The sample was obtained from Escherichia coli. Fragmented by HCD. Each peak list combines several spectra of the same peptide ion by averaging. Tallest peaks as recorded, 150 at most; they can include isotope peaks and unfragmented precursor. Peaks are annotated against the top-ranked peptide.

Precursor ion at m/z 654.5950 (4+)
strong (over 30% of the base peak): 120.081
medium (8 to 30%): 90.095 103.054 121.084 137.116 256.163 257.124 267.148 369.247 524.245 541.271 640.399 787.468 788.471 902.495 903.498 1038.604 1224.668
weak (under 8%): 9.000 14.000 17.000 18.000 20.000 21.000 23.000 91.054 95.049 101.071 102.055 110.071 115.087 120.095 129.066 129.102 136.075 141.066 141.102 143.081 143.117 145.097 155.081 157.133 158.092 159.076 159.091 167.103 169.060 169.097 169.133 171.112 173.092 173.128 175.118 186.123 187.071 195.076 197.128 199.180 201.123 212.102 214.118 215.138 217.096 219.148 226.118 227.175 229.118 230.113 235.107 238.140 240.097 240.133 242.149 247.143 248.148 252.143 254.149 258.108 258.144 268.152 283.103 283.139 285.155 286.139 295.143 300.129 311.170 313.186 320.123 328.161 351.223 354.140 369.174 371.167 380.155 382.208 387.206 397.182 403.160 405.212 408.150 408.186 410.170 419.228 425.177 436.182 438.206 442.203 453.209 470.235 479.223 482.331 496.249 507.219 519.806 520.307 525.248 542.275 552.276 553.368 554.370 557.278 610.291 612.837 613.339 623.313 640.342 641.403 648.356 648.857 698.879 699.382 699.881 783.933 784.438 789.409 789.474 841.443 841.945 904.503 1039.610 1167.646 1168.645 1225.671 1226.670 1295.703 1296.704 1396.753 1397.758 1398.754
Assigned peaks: AG-CO internal at 101.071, imm(E) at 102.055, a2 at 115.087, imm(F) at 120.081, imm(F) iso1 at 121.084, AG internal at 129.066, SA-H2O internal at 141.066, b2 at 143.081, GI-CO internal at 143.117, TA-CO internal at 145.097, TA-H2O internal at 155.081, SA internal at 159.076, GE-H2O internal at 169.060, GI internal at 171.112, TA internal at 173.092, NV-CO internal at 186.123, GE internal at 187.071, IT-H2O internal at 197.128, LI-CO internal at 199.180, TAG-H2O internal at 212.102, NV internal at 214.118, IT internal at 215.138, FS-H2O internal at 217.096, VF-CO internal at 219.148, LI internal at 227.175, TAG internal at 230.113, FS internal at 235.107, b3-NH3 at 240.097, VF internal at 247.143, K[Label:13C(6)15N(2)]D internal at 252.143, y2 at 256.163, b3 at 257.124, AGE internal at 258.108, FF-CO internal at 267.148, FF-CO internal iso1 at 268.152, ANV internal at 285.155, DGI internal at 286.139, FF internal at 295.143, NAN internal at 300.129, NVV internal at 313.186, FDG internal at 320.123, b4 at 328.161, y3 at 369.247, ANAN internal at 371.167, FFD internal at 410.170, FSAL internal at 419.228, b5-NH3 at 425.177, GEK[Label:13C(6)15N(2)]D internal at 438.206, b5 at 442.203, y4 at 482.331, y9++ at 519.806, y9++ iso1 at 520.307, b6-NH3 at 524.245, b6-NH3 iso1 at 525.248, b6 at 541.271, b6 iso1 at 542.275, y5 at 553.368, y5 iso1 at 554.370, y11++ at 612.837, y11++ iso1 at 613.339, b7-NH3 at 623.313, b7 at 640.342, y6 at 640.399, y6 iso1 at 641.403, y12++ at 648.356, y12++ iso1 at 648.857, y13++ at 698.879, y13++ iso1 at 699.382, y13++ iso2 at 699.881, y15++ at 783.933, y15++ iso1 at 784.438, y7 at 787.468, y7 iso1 at 788.471, y7 iso2 at 789.474, y16++ at 841.443, y16++ iso1 at 841.945, y8 at 902.495, y8 iso1 at 903.498, y8 iso2 at 904.503, y9 at 1038.604, y9 iso1 at 1039.610, y10 at 1167.646, y10 iso1 at 1168.645, y11 at 1224.668, y11 iso1 at 1225.671, y11 iso2 at 1226.670, y12 at 1295.703, y12 iso1 at 1296.704, y13 at 1396.753, y13 iso1 at 1397.758, y13 iso2 at 1398.754
Potential peptides:
  AANANVVFFDGITAGEK[Label:13C(6)15N(2)]DFSALIAR[Label:13C(6)15N(4)] - confident
Elemental formula: C105[13C]12H181N25[15N]6O36
Calculated mass: 2614.3510 Da
Stretches of unproven order: G11-I12, A24-R25